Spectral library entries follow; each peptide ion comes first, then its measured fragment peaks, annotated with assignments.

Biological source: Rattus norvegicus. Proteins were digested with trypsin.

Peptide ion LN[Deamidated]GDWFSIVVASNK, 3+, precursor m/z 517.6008
    120.081	100% <Imm-F>
    127.050	9%
    129.102	99% <y1-H2O>
    130.065	21%
    130.086	23% <y1-NH3>
    132.081	10%
    133.086	30%
    136.076	12%
    143.118	13% <int(VA-CO)>
    147.113	47% <y1>
    159.092	83% <Imm-W>
    171.113	29% <int(VA)>
    171.149	39% <int(VV-CO)>
    173.056	12% <int(N[Deamidated]G)>
    173.128	22%
    183.091	7%
    183.113	10%
    185.165	10% <int(IV-CO)>
    191.070	14%
    193.097	15%
    199.144	24% <int(VV)>
    201.123	22% <a2>
    209.092	11%
    213.160	11% <int(IV)>
    217.122	12%
    226.118	29%
    229.118	9% <b2>
    232.112	22%
    244.112	13%
    244.130	16% <y2-NH3>
    245.070	8%
    261.156	42% <y2>
    262.139	17%
    263.080	14%
    270.181	11% <int(VVA)>
    288.082	32% <int(N[Deamidated]GD)>
    300.192	12% <int(SIV)>
    302.113	14% <int(DW)>
    305.063	14%
    306.160	10% <int(WF-CO)>
    313.149	15%
    330.179	11% <y3-H2O>
    331.161	11% <y3-NH3>
    334.155	7% <int(WF)>
    347.137	8%
    348.188	55% <y3>
    349.171	20%
    401.166	19% <b4>
    401.214	10% <y4-H2O>
    402.198	10% <y4-NH3>
    419.225	74% <y4>
    420.204	16%
    428.155	8%
    446.167	22%
    470.189	14%
    474.161	22% <int(N[Deamidated]GDW)>
    519.278	13%
    559.252	12%
    575.224	7%
    593.235	8%
    617.361	35% <y6>
    618.349	14%
    621.229	10%
    803.334	15% <b7-H2O>
Probability correct: 98%

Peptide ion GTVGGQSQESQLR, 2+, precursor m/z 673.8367
    101.071	20% <Imm-Q>
    113.071	12%
    115.050	12% <int(GG)>
    131.081	18% <a2>
    141.066	13% <b2-H2O>
    157.097	15% <int(VG)>
    158.964	34%
    159.076	22% <b2>
    173.129	11%
    175.119	47% <y1>
    186.087	14% <int(GQ)>
    198.087	11% <int(QS-H2O)>
    212.139	12%
    216.098	24% <int(QS)>
    240.134	28% <b3-H2O>
    243.109	11% <int(GGQ)>
    288.203	13% <y2>
    327.130	11%
    356.891	10%
    374.903	17%
    416.261	12% <y3>
    438.842	31%
    452.881	16%
    459.123	11%
    466.878	10%
    489.141	73%
    503.294	53% <y4>
    632.336	41% <y5>
    760.396	31% <y6>
    847.427	85% <y7>
    975.485	16% <y8>
    1032.508	38% <y9>
    1072.505	14% <y10-NH3>
    1089.529	100% <y10>
Probability correct: 99%

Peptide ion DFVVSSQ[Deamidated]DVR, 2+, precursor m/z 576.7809
    112.087	1% <Imm-R-NH3>
    120.081	18% <Imm-F>
    130.065	3%
    133.086	2%
    153.055	4%
    158.092	3% <y1-NH3>
    171.149	9% <int(VV-CO)>
    172.076	3%
    175.087	10%
    175.119	17% <y1>
    187.108	4% <int(VS)>
    190.086	3%
    199.144	2% <int(VV)>
    217.097	4%
    235.108	100% <a2>
    239.095	3%
    257.161	5% <y2-NH3>
    263.103	63% <b2>
    274.187	68% <y2>
    285.009	4%
    286.103	2%
    299.062	3%
    355.070	8%
    362.171	11% <b3>
    368.887	1%
    389.214	3% <y3>
    419.141	4% <int(SSQ[Deamidated]D)>
    428.853	5%
    446.864	3%
    518.208	3%
    605.288	6% <y5>
    692.321	32% <y6>
    791.389	35% <y7>
    890.457	11% <y8>
    927.467	2%
    1129.469	2%
Probability correct: 98%